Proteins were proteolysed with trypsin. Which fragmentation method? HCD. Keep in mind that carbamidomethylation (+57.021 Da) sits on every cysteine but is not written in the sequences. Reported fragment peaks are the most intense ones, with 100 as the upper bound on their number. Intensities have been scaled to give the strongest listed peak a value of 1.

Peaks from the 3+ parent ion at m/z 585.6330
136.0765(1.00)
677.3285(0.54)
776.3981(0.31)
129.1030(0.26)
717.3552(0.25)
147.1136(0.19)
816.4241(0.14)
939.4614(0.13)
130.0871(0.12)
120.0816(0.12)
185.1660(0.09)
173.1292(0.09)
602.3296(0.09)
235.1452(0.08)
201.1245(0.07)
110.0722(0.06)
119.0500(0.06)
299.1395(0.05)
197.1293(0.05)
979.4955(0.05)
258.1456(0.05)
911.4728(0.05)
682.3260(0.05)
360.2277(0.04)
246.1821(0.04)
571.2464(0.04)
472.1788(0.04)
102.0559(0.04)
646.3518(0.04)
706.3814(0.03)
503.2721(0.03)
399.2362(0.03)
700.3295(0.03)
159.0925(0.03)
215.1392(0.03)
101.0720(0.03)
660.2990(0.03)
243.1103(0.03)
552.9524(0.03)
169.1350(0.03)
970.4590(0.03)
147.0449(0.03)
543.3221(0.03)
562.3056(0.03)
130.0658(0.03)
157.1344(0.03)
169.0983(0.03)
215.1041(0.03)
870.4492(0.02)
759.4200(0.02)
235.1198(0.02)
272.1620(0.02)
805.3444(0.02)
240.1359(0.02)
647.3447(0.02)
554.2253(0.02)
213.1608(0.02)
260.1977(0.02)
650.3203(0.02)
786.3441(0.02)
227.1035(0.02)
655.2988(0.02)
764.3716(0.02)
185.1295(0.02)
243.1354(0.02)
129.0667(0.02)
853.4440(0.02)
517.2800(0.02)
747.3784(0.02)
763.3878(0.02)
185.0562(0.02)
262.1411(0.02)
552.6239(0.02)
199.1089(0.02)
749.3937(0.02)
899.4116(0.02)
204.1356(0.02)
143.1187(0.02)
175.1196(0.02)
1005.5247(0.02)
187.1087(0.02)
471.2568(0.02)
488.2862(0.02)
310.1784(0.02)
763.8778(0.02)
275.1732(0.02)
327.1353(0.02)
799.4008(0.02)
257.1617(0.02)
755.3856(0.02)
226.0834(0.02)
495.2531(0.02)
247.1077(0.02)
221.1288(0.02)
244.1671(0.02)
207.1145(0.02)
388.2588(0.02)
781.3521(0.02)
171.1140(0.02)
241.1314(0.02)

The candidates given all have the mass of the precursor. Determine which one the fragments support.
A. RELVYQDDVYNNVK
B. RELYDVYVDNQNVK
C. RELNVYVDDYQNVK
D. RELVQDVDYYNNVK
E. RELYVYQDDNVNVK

Result: B, RELYDVYVDNQNVK. Series b and y, matched ions: 4 for A, 13 for B, 6 for C, 4 for D and 5 for E.

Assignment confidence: secure
Marked peaks: y1 at 147.1136 | y2 at 246.1821 | y3 at 360.2277 | y4 at 488.2862 | y5 at 602.3296 | y6 at 717.3552 | y7 at 816.4241 | y8 at 979.4955 | b3 at 399.2362 | b4 at 562.3056 | b5 at 677.3285 | b6 at 776.3981 | b7 at 939.4614 | y1-H2O at 129.1030 | y1-NH3 at 130.0871 | y4-NH3 at 471.2568 | y6-NH3 at 700.3295 | y7-NH3 at 799.4008 | b5-NH3 at 660.2990 | a7 at 911.4728 | int DV-CO at 187.1087 | int DV at 215.1041 | int EL-CO at 215.1392 | int NQ at 243.1103 | int EL at 243.1354 | int DNQN at 472.1788 | immonium Q at 101.0720 | immonium E at 102.0559 | immonium Y at 136.0765